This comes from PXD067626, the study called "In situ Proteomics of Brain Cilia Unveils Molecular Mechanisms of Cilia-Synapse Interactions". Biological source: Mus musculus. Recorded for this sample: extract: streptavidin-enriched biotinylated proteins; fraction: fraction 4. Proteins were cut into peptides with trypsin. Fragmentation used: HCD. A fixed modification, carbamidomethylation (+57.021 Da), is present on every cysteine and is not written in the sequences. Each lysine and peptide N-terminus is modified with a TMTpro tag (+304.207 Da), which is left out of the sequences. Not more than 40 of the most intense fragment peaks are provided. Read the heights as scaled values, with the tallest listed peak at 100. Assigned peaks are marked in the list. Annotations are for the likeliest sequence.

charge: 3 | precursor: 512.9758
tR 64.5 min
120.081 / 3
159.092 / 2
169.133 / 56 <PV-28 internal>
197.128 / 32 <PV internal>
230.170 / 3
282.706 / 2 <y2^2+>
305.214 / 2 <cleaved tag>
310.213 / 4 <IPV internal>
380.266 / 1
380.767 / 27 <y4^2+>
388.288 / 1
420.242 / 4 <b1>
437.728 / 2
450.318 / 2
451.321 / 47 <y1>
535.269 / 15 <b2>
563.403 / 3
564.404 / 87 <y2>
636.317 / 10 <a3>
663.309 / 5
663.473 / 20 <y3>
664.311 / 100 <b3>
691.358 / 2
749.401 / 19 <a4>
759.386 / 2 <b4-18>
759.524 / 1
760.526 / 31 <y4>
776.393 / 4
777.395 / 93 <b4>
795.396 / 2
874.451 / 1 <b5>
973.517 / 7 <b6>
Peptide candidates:
  DDEIPVLK (99%)
Modifications: only the fixed ones | Molecular formula: C57[13C]14H119N11[15N]4O21 | Mass error: -0.0 ppm | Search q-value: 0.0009 | Order not shown by the fragments: none